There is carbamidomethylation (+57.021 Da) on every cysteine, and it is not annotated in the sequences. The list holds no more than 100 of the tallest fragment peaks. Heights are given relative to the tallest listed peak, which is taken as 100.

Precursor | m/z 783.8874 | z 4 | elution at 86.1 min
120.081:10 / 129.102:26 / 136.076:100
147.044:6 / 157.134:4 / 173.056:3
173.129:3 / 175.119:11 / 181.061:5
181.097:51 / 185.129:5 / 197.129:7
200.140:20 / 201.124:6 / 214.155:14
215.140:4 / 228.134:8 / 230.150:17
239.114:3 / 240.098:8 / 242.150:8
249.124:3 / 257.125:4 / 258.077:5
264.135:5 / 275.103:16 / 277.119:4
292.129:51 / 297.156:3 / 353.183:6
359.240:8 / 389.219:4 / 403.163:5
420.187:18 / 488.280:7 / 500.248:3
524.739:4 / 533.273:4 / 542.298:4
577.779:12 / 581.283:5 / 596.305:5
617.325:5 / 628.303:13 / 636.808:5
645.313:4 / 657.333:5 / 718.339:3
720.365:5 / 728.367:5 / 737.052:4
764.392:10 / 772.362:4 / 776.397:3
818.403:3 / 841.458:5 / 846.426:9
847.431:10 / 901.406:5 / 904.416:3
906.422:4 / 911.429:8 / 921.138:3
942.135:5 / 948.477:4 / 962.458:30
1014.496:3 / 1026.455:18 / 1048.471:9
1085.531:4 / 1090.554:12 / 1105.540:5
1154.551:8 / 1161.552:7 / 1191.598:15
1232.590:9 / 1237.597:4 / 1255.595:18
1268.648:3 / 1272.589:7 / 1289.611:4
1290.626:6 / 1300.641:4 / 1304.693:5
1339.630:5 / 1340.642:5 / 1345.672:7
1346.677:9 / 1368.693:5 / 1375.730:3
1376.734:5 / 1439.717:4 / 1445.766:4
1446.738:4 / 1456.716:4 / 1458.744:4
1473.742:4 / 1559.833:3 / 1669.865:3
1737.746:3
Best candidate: YQQLFEDIRGQSDIAITKDM[Oxidation]FEEALR (high)
PTMs: oxidation on M20 | Formula: C137H214N36O46S | Mass error: -0.9 ppm | Explained intensity: 60% | Protein match: DNA replication licensing factor MCM4 (MCM4, P33991) | Protein positions: 820-845 | Protein's organism: Homo sapiens
Matched peaks: 136.076 is immonium Y, 292.129 is b2, 962.458 is y8-CH4SO, 1255.595 is y10, 420.187 is b3, 1026.455 is y8, 230.150 is internal-TK, 275.103 is b2-NH3, 1191.598 is y10-CH4SO, 214.155 is internal-QL-CO, 628.303 is y10^2, 1090.554 is y9-CH4SO, 577.779 is y9^2, 175.119 is y1, 764.392 is y6, 120.081 is immonium F, 847.431 is y7-CH4SO, 911.429 is y7, 359.240 is y3, 242.150 is internal-QL, 1154.551 is y9, 197.129 is internal-IT-H2O, 488.280 is y4, 403.163 is b3-NH3, 617.325 is y5, 596.305 is y10-CH4SO^2, 720.365 is y12^2, 185.129 is internal-IA, 1304.693 is y11-CH4SO, 1376.734 is y12-CH4SO M+1, 1368.693 is y11, 264.135 is a2, 257.125 is internal-QQ, 533.273 is b4, 737.052 is y19^3, 215.140 is internal-IT, 1300.641 is y22^2, 277.119 is internal-FE, 157.134 is internal-IA-CO, 389.219 is internal-QLF, 1439.717 is y12, 1237.597 is y10-H2O, 1375.730 is y12-CH4SO, 249.124 is internal-FE-CO, 818.403 is y21^3

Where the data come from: The sample was taken from Homo sapiens. Recorded for this sample: clinical group: histologically normal; time: fetal; material: liver; extract: basic reversed-phase peptide fractionation; method: basic reversed-phase fractionation, LTQ Orbitrap Elite; fraction: 16. Digested with trypsin. The technique used to fragment the peptides was HCD.